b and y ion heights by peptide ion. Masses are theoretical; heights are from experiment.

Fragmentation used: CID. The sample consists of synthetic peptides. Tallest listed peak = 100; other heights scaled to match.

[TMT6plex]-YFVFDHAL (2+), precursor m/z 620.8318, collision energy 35
340.198 <4> [y3] 393.234 <1> [b1] 455.225 <2> [y4] 519.766 <100> [b6++] 540.302 <3> [b2] 555.284 <59> [b7++] 602.293 <6> [y5] 639.370 <7> [b3]
786.439 <7> [b4] 901.466 <42> [b5] 1038.525 <2> [b6]

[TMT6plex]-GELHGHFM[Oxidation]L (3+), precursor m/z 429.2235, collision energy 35
132.102 <3> [y1] 279.137 <7> [y2] 333.692 <12> [b4++] 362.203 <3> [b5++] 379.176 <12> [y6++] 416.234 <23> [b2] 430.732 <18> [b6++] 435.718 <28> [y7++]
504.267 <50> [b7++] 529.318 <10> [b3] 577.784 <100> [b8++] 620.286 <8> [y5] 666.377 <5> [b4] 723.399 <5> [b5]

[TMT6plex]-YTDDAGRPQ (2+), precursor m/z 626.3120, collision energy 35
244.129 <12> [y2] 393.234 <17> [b1] 400.230 <7> [y3] 430.199 <6> [y8++] 457.252 <7> [y4] 494.281 <14> [b2] 504.751 <52> [b7++] 528.289 <100> [y5]
553.277 <17> [b8++] 609.308 <91> [b3] 643.316 <39> [y6] 724.335 <93> [b4] 758.343 <6> [y7] 795.372 <6> [b5] 852.394 <4> [b6] 859.390 <17> [y8]
1008.495 <2> [b7]

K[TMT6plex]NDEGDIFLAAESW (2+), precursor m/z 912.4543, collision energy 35
292.129 <5> [y2] 421.172 <5> [y3] 472.308 <3> [b2] 492.209 <10> [y4] 501.259 <5> [b7++] 563.246 <10> [y5] 574.793 <14> [b8++] 587.335 <17> [b3]
631.335 <43> [b9++] 666.854 <47> [b10++] 676.330 <9> [y6] 702.372 <61> [b11++] 716.378 <22> [b4] 766.893 <59> [b12++] 773.399 <11> [b5] 810.409 <100> [b13++]
823.398 <23> [y7] 888.426 <45> [b6] 936.483 <10> [y8] 1001.510 <36> [b7] 1051.510 <5> [y9] 1108.531 <32> [y10] 1148.578 <25> [b8] 1237.573 <7> [y11]
1261.663 <35> [b9] 1332.700 <32> [b10] 1352.600 <2> [y12] 1403.737 <15> [b11] 1466.643 <2> [y13] 1532.779 <3> [b12] 1619.811 <2> [b13]

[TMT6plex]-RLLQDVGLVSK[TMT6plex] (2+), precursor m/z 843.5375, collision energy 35
376.276 <20> [y1] 386.271 <5> [b1] 463.308 <25> [y2] 477.800 <1> [b6++] 499.355 <2> [b2] 506.311 <3> [b7++] 562.376 <9> [y3] 612.439 <5> [b3]
675.460 <4> [y4] 732.482 <19> [y5] 740.498 <9> [b4] 831.550 <93> [y6] 855.525 <100> [b5] 946.577 <9> [y7] 954.593 <8> [b6] 1011.615 <4> [b7]
1074.636 <4> [y8] 1124.699 <6> [b8] 1187.720 <6> [y9] 1223.767 <14> [b9] 1300.804 <10> [y10] 1310.799 <6> [b10]

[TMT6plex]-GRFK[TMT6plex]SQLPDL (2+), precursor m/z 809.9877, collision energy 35
344.182 <3> [y3] 443.293 <1> [b2] 581.858 <14> [b6++] 638.401 <20> [b7++] 666.896 <2> [y9++] 686.927 <3> [b8++] 744.440 <100> [b9++] 1162.710 <2> [b6]
1176.683 <1> [y8] 1275.794 <6> [b7] 1332.784 <2> [y9]

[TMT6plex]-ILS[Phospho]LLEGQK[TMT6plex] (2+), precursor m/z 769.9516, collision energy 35
343.254 <40> [b1] 345.703 <1> [y4++] 376.276 <33> [y1] 456.338 <46> [b2] 504.334 <8> [y2] 542.286 <1> [y7++] 561.356 <100> [y3] 598.828 <1> [y8++]
623.337 <2> [b3] 690.398 <54> [y4] 736.421 <4> [b4] 803.482 <45> [y5] 849.505 <28> [b5] 916.567 <73> [y6] 978.547 <37> [b6] 1035.569 <5> [b7]
1083.565 <20> [y7] 1163.627 <15> [b8] 1196.649 <9> [y8]

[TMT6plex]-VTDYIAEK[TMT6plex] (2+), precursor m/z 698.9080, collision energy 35
329.239 <15> [b1] 376.276 <26> [y1] 430.286 <6> [b2] 505.318 <13> [y2] 545.313 <100> [b3] 576.355 <30> [y3] 689.440 <19> [y4] 708.377 <14> [b4]
821.461 <20> [b5] 852.503 <82> [y5] 892.498 <11> [b6] 967.530 <10> [y6] 1021.540 <17> [b7] 1068.578 <32> [y7]

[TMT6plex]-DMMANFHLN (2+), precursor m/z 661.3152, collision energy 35
246.145 <1> [y2] 345.197 <3> [b1] 383.204 <3> [y3] 530.272 <4> [y4] 538.746 <100> [b7++] 595.288 <62> [b8++] 607.278 <3> [b3] 644.315 <7> [y5]
678.315 <3> [b4] 715.352 <2> [y6] 792.358 <10> [b5] 846.393 <1> [y7] 939.427 <32> [b6] 977.433 <1> [y8] 1076.485 <4> [b7]

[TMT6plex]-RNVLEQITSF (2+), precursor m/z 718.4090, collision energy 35
253.118 <5> [y2] 354.166 <3> [y3] 386.271 <3> [b1] 421.258 <18> [b5++] 485.288 <51> [b6++] 500.314 <2> [b2] 541.830 <39> [b7++] 592.353 <53> [b8++]
595.309 <3> [y5] 599.383 <8> [b3] 635.869 <100> [b9++] 712.467 <5> [b4] 841.509 <18> [b5] 969.568 <16> [b6] 1082.652 <16> [b7] 1183.700 <6> [b8]

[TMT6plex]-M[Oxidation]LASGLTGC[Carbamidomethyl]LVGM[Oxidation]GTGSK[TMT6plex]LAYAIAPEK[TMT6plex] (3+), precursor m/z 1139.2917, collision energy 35
376.276 <12> [y1] 602.371 <62> [y3] 673.408 <50> [y4] 786.492 <12> [y5] 853.516 <38> [y12++] 857.529 <12> [y6] 1020.593 <25> [y7] 1034.579 <25> [y16++]
1084.114 <12> [y17++] 1091.630 <12> [y8] 1106.581 <38> [b18++] 1198.641 <25> [b20++] 1249.648 <38> [b10] 1280.173 <38> [b21++] 1299.705 <12> [y21++] 1315.691 <25> [b22++]
1348.717 <25> [b11] 1372.234 <75> [b23++] 1384.758 <12> [y23++] 1407.752 <100> [b24++] 1428.274 <25> [y24++] 1463.793 <12> [y25++] 1520.800 <25> [b26++]

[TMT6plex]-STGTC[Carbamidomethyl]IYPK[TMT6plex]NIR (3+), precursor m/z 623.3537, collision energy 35
288.203 <4> [y2] 317.202 <2> [b1] 380.256 <1> [y4++] 402.246 <2> [y3] 418.250 <2> [b2] 428.782 <9> [y5++] 475.271 <3> [b3] 510.314 <7> [y6++]
566.856 <4> [y7++] 576.319 <4> [b4] 646.871 <3> [y8++] 697.395 <3> [y9++] 725.906 <5> [y10++] 733.908 <4> [b9++] 736.350 <17> [b5] 759.504 <1> [y4]
776.429 <15> [y11++] 790.929 <21> [b10++] 847.471 <21> [b11++] 849.434 <18> [b6] 856.557 <100> [y5] 1012.497 <6> [b7] 1019.620 <7> [y6] 1132.704 <1> [y7]

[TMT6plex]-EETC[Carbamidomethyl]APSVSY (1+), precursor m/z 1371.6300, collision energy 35
488.255 <18> [b2] 552.266 <4> [y5] 589.303 <15> [b3] 749.334 <53> [b4] 820.371 <100> [b5] 917.424 <6> [b6] 1004.456 <22> [b7] 1103.524 <35> [b8]
1190.556 <18> [b9]